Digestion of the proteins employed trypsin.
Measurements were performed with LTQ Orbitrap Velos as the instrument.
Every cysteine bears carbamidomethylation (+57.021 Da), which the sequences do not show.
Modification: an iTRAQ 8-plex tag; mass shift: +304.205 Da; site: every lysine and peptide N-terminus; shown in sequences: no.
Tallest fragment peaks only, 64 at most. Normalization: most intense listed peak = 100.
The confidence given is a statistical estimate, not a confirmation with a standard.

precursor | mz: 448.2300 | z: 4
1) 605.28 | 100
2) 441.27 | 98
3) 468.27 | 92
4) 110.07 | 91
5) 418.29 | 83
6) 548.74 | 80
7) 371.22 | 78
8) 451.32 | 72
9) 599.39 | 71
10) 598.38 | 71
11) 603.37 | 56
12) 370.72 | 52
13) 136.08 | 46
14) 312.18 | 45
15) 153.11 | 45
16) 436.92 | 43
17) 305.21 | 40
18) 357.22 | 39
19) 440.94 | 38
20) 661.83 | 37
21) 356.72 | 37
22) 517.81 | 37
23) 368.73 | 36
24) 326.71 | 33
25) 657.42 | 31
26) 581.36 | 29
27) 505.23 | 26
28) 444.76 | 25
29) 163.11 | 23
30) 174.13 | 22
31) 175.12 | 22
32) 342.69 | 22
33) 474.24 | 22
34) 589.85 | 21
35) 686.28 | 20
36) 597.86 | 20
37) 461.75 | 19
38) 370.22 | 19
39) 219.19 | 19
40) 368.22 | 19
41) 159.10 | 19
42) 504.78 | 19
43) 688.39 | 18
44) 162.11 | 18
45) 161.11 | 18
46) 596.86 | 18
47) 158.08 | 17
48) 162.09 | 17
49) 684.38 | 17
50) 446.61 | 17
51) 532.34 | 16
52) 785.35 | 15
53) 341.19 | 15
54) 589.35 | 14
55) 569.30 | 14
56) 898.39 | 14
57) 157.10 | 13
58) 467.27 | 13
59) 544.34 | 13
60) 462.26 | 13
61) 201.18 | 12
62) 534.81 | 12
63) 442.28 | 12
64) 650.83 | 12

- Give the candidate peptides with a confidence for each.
  1) YILSSHVDGSDHR (prob. 99%)

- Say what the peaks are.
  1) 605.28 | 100 y11 2+
2) 441.27 | 98 unassigned
3) 468.27 | 92 b1
4) 110.07 | 91 H immonium
5) 418.29 | 83 unassigned
6) 548.74 | 80 y10 2+
7) 371.22 | 78 unassigned
8) 451.32 | 72 unassigned
9) 599.39 | 71 unassigned
10) 598.38 | 71 unassigned
11) 603.37 | 56 unassigned
12) 370.72 | 52 unassigned
13) 136.08 | 46 Y immonium
14) 312.18 | 45 y2
15) 153.11 | 45 unassigned
16) 436.92 | 43 unassigned
17) 305.21 | 40 unassigned
18) 357.22 | 39 unassigned
19) 440.94 | 38 unassigned
20) 661.83 | 37 y12 2+
21) 356.72 | 37 unassigned
22) 517.81 | 37 unassigned
23) 368.73 | 36 unassigned
24) 326.71 | 33 unassigned
25) 657.42 | 31 unassigned
26) 581.36 | 29 b2
27) 505.23 | 26 y9 2+
28) 444.76 | 25 unassigned
29) 163.11 | 23 unassigned
30) 174.13 | 22 unassigned
31) 175.12 | 22 y1
32) 342.69 | 22 unassigned
33) 474.24 | 22 unassigned
34) 589.85 | 21 unassigned
35) 686.28 | 20 y6
36) 597.86 | 20 unassigned
37) 461.75 | 19 unassigned
38) 370.22 | 19 unassigned
39) 219.19 | 19 unassigned
40) 368.22 | 19 unassigned
41) 159.10 | 19 unassigned
42) 504.78 | 19 unassigned
43) 688.39 | 18 unassigned
44) 162.11 | 18 unassigned
45) 161.11 | 18 unassigned
46) 596.86 | 18 unassigned
47) 158.08 | 17 unassigned
48) 162.09 | 17 unassigned
49) 684.38 | 17 unassigned
50) 446.61 | 17 unassigned
51) 532.34 | 16 unassigned
52) 785.35 | 15 y7
53) 341.19 | 15 unassigned
54) 589.35 | 14 unassigned
55) 569.30 | 14 unassigned
56) 898.39 | 14 unassigned
57) 157.10 | 13 unassigned
58) 467.27 | 13 unassigned
59) 544.34 | 13 unassigned
60) 462.26 | 13 unassigned
61) 201.18 | 12 unassigned
62) 534.81 | 12 unassigned
63) 442.28 | 12 unassigned
64) 650.83 | 12 unassigned

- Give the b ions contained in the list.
  b1 and b2.

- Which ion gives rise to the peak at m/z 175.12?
  m/z 175.12 is y1: the last residue (R), charge 1+.

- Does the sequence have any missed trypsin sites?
  No.